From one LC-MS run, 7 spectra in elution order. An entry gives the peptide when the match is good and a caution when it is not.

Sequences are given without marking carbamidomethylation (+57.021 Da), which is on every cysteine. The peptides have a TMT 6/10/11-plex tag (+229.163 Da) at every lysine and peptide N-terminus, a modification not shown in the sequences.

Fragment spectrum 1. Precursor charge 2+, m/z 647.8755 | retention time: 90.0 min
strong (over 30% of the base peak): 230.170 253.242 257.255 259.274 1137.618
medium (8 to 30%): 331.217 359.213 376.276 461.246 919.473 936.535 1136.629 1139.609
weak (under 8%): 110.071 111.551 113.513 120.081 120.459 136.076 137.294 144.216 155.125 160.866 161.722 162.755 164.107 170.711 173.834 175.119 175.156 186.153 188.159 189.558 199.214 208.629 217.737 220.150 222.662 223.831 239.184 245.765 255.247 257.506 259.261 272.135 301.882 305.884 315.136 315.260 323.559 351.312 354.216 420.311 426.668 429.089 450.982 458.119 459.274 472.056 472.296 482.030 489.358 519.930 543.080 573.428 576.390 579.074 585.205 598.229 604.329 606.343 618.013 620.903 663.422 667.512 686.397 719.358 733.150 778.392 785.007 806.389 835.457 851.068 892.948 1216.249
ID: ELCSSLK
Assignment confidence: 0.70
Competing matches: none of these, probability 0.30
What each peak is: 230.170 is tag ion; 331.217 is a1; 359.213 is b1; 376.276 is y1; 472.296 is b2; 489.358 is y2; 576.390 is y3; 604.329 is a3; 663.422 is y4; 719.358 is b4; 778.392 is a5; 806.389 is b5; 919.473 is b6; 936.535 is y6

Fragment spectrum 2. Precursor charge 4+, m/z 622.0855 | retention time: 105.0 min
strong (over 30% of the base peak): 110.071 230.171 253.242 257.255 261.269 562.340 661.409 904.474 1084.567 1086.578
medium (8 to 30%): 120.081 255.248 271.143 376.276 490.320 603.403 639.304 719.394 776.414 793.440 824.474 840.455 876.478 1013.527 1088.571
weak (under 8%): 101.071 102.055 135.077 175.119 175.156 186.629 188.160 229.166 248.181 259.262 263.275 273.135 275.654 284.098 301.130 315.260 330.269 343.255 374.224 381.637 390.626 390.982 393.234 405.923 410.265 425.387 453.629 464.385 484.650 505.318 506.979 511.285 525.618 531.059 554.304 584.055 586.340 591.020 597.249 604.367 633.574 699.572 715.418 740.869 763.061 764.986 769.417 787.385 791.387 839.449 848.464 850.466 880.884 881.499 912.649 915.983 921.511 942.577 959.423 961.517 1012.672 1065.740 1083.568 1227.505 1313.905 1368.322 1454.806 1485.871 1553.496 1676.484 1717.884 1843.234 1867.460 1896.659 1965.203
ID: unassigned

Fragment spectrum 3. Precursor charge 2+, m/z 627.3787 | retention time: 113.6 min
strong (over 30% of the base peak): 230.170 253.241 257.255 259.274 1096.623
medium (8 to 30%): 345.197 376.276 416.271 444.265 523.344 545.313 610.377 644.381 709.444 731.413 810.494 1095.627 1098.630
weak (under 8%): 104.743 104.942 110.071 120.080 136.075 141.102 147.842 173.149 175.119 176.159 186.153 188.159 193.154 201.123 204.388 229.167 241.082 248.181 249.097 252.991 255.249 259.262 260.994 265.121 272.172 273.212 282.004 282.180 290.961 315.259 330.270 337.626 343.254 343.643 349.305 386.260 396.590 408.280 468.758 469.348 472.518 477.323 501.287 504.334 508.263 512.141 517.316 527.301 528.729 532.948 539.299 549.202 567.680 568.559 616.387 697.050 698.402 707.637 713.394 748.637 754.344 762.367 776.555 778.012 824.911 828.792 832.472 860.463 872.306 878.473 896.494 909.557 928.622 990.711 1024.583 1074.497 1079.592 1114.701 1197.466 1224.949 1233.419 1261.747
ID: DVTVSFK
Assignment confidence: 0.90
Share of listed intensity explained: 33%
What each peak is: 120.080 is imm(F); 230.170 is tag ion; 345.197 is b1; 376.276 is y1; 416.271 is a2; 444.265 is b2; 517.316 is a3; 523.344 is y2; 527.301 is b3-H2O; 545.313 is b3; 610.377 is y3; 616.387 is a4; 644.381 is b4; 709.444 is y4; 731.413 is b5; 810.494 is y5; 860.463 is b6-H2O; 909.557 is y6

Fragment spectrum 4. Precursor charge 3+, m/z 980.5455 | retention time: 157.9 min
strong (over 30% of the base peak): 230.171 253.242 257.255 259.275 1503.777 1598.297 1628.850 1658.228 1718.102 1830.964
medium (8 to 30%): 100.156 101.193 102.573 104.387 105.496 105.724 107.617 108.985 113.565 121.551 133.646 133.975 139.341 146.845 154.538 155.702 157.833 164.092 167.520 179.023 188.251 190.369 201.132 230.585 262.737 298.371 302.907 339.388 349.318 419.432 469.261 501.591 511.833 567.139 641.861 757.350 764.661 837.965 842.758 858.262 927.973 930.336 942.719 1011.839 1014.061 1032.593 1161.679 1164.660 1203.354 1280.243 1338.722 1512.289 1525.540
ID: no peptide assigned

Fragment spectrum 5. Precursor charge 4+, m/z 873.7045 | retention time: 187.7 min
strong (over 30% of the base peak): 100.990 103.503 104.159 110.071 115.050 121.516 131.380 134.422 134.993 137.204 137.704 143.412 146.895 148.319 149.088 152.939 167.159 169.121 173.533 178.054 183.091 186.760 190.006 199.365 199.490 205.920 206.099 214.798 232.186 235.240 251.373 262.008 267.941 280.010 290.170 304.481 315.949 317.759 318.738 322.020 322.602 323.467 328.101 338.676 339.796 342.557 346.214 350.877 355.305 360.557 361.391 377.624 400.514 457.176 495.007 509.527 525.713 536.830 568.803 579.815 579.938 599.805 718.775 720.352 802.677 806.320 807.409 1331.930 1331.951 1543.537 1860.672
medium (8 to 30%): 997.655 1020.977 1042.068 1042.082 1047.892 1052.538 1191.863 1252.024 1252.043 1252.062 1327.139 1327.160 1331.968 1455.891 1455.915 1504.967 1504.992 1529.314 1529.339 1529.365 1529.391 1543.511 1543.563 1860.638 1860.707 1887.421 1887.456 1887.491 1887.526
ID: no reliable match

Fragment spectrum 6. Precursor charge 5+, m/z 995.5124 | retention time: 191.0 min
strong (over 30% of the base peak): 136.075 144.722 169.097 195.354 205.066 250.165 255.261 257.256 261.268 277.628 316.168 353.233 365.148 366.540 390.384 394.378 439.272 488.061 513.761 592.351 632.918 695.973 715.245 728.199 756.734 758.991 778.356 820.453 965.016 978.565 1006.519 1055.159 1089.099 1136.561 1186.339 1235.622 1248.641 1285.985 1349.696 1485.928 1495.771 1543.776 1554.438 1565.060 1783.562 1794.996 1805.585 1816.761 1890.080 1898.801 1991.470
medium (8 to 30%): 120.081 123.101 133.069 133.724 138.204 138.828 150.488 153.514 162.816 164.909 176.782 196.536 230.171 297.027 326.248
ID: KFEDPASGDVNYPAFVQCVDKEFVGHTLEDADISEK
Assignment confidence: 0.60
Competing matches: none of these, probability 0.40
What each peak is: 120.081 is imm(F); 136.075 is imm(Y); 230.171 is tag ion; 592.351 is y3; 820.453 is y5; 978.565 is b4; 1006.519 is y7; 1248.641 is y9; 1349.696 is y10; 1543.776 is y12

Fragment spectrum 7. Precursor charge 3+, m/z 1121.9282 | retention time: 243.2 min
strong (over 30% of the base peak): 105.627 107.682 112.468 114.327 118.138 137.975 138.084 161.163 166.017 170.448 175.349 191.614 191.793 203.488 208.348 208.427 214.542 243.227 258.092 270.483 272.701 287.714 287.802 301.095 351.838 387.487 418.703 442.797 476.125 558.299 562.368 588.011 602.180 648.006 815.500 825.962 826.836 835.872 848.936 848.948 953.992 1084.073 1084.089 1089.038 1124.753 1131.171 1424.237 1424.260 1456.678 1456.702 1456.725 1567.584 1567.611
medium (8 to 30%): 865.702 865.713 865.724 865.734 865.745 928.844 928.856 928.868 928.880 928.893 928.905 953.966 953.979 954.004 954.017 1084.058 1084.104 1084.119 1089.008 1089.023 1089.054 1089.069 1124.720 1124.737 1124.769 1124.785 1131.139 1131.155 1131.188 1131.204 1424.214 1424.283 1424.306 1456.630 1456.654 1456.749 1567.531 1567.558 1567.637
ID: unassigned

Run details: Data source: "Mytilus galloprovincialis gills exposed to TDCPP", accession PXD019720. This one is from Mytilus galloprovincialis. Mediterranean mussels were exposed for 7 and 28 days to seawater (control), an acetone solvent control, or 10 µg/L of the flame retardant TDCPP, and their gill proteomes were compared. Gill protein pools from the six treatments were labelled with TMT 6-plex, with one pool per treatment in each of three multiplexed experiments. Each experiment was split into eight high-pH reversed-phase fractions. Experimental condition: run type: fraction series; material: gills; mixed conditions: control, solvent control (acetone) and TDCPP 10 µg/L at 7 and 28 days; extract: high pH reversed-phase peptide fraction; fraction: fraction 5. Digestion of the proteins employed trypsin. Mass spectrometer used: LTQ Orbitrap Elite.